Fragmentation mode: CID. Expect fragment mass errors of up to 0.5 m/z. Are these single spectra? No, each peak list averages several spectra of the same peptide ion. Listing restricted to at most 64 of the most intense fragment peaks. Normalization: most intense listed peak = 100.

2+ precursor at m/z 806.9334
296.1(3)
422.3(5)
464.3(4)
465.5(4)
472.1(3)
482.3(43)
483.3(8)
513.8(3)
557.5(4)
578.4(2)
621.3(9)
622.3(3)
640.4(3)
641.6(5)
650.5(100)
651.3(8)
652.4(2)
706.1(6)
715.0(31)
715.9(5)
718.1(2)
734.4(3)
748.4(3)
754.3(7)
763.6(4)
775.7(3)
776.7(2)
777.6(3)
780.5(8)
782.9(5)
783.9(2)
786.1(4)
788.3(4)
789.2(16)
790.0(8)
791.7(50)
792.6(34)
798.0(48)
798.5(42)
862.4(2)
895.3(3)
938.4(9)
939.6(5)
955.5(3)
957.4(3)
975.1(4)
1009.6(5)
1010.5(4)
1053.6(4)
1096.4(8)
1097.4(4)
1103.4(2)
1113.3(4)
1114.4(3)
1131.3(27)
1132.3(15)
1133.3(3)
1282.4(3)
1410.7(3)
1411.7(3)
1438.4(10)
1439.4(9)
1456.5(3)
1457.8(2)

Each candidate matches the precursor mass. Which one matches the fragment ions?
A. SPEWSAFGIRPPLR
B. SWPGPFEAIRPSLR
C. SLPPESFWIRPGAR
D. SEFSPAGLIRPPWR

A = SPEWSAFGIRPPLR. Compare the matched b and y ions: 12 for A, 4 for B, 2 for C and 4 for D.

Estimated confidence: firm, 99%
Ions assigned: {"y4": 482.3, "y8": 955.5, "y9²⁺": 513.8, "y11²⁺": 650.5, "y12²⁺": 715.0, "b9": 975.1, "b10": 1131.3, "b13": 1438.4, "y5-NH3": 621.3, "y6-NH3": 734.4, "y8-NH3": 938.4, "y10-NH3": 1096.4, "y12-NH3": 1411.7, "b3-H2O": 296.1, "b9-H2O": 957.4, "a4": 472.1, "a10": 1103.4, "prec-H2O²⁺": 798.0, "y4 M+1": 483.3, "y5-NH3 M+1": 622.3, "y8-NH3 M+1": 939.6, "y10-NH3 M+1": 1097.4, "b10 M+1": 1132.3, "b13 M+1": 1439.4}